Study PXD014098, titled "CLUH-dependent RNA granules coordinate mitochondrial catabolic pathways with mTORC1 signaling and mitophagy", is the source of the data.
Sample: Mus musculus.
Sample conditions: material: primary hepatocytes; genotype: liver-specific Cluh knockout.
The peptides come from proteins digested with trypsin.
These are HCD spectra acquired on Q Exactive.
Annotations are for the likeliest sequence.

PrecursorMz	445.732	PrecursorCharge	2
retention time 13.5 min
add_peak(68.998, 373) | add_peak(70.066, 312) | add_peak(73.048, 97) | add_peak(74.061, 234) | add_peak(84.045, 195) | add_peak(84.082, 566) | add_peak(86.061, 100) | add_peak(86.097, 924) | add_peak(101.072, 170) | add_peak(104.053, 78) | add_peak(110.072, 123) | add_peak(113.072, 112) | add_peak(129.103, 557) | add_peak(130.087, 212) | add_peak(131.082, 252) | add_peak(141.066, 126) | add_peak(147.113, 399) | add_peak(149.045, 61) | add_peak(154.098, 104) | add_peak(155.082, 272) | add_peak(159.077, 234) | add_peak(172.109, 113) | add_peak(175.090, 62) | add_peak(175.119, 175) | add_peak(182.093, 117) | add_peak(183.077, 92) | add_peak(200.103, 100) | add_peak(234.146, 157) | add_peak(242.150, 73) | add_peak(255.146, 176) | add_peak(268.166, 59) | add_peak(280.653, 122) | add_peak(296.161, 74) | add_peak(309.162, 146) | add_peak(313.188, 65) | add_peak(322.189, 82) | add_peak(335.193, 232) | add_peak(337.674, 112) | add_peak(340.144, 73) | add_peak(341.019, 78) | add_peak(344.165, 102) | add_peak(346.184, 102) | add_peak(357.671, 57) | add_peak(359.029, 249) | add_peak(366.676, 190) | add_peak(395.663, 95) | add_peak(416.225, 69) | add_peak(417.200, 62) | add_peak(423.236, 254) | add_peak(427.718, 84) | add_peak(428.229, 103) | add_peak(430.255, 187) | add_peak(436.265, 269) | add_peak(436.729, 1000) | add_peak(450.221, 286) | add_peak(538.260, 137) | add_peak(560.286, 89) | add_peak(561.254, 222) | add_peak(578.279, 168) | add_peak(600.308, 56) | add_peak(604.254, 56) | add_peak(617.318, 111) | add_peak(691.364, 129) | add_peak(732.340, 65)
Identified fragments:
147.113: y1 +K
234.146: y2 +S
335.193: y3 +T
450.221: y4 +D
578.279: y5 +Q
691.364: y6 +L
346.184: y6++
200.103: b2 +QA
313.188: b3 +L
129.103: y1-H2O
130.087: y1-NH3
561.254: y5-NH3
337.674: y6-NH3++
182.093: b2-H2O
183.077: b2-NH3
296.161: b3-NH3
423.236: b4-H2O
538.260: b5-H2O
101.072: a1
172.109: a2
436.729: precursor-H2O++
242.150: internal-LQ
74.061: T immonium
84.045: Q-NH3 immonium
84.082: K-NH3 immonium
86.097: L/I immonium
Call: QALQDTSK
Confidence: firm, 99%
Lower-ranked matches: nothing close
Mods: none
Chemical formula: C36H63N11O15
Calculated monoisotopic mass: 889.4505 Da
Bonds covered: 6 of 7
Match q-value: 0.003
Protein: 2-hydroxyacyl-CoA lyase 1 (Hacl1, Q9QXE0)
Species: Mus musculus